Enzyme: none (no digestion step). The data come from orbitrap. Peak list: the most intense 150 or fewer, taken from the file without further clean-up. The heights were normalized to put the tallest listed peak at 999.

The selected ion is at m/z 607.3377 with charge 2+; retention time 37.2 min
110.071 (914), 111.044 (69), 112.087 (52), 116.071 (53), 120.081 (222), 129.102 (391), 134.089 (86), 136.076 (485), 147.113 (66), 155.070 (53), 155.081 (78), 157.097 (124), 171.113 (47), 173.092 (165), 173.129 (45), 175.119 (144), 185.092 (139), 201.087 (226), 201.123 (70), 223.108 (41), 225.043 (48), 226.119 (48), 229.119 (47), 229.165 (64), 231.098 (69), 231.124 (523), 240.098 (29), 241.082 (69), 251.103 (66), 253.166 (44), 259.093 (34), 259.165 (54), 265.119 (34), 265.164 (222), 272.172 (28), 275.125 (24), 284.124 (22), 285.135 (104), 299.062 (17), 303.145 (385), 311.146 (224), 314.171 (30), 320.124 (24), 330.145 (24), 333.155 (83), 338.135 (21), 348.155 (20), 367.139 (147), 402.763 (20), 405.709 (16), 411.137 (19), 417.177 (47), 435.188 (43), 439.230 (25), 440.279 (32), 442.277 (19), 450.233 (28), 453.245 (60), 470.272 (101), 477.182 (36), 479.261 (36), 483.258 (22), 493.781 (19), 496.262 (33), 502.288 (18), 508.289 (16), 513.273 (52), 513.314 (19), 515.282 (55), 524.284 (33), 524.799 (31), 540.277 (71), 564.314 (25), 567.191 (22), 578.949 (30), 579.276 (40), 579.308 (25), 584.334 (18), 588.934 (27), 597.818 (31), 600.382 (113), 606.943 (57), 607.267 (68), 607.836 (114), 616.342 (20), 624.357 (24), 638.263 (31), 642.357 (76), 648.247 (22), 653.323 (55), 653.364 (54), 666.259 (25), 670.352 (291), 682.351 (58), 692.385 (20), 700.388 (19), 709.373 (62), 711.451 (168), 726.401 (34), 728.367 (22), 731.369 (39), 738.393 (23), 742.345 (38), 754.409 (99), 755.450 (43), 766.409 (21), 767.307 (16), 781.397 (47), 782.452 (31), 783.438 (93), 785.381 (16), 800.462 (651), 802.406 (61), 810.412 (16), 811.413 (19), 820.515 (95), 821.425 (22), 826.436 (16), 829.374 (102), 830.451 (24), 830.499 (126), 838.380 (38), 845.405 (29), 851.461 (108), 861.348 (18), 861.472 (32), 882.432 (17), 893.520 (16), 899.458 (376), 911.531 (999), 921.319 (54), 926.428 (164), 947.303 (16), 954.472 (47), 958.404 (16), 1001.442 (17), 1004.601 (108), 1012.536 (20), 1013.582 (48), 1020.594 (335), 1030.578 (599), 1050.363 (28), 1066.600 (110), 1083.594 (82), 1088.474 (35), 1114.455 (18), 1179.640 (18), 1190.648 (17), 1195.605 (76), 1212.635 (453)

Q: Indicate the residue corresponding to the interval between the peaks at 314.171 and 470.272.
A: Gap of 156.101 observed, consistent with residue mass 156.101 for arginine (R).

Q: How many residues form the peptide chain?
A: 10 residues long.

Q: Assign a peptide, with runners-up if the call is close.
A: AELRAEIKHF 0.99

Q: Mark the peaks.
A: imm(H) (110.071), imm(R-NH3) (112.087), imm(F) (120.081), a2+ (173.092), b2+ (201.087), y2-H2O+ (285.135), y2+ (303.145), b3+ (314.171), a4+ (442.277), b4-NH3+ (453.245), b4+ (470.272), internal-EIKH (508.289), b5-NH3+ (524.284), b9++ (524.799), a6+ (642.357), b6-NH3+ (653.323), b6+ (670.352), y6-H2O+ (726.401), b7-NH3+ (766.409), b7+ (783.438), b8-H2O+ (893.520), b8+ (911.531), y8+ (1013.582), b9-H2O+ (1030.578)
Another precursor seems to contribute: EECPTITRTY/2 at m/z 606.78, with b2+ (259.093), y3+ (439.230), y4+ (540.277), y5+ (653.364), y6+ (754.409), y7+ (851.461), y8+ (954.472)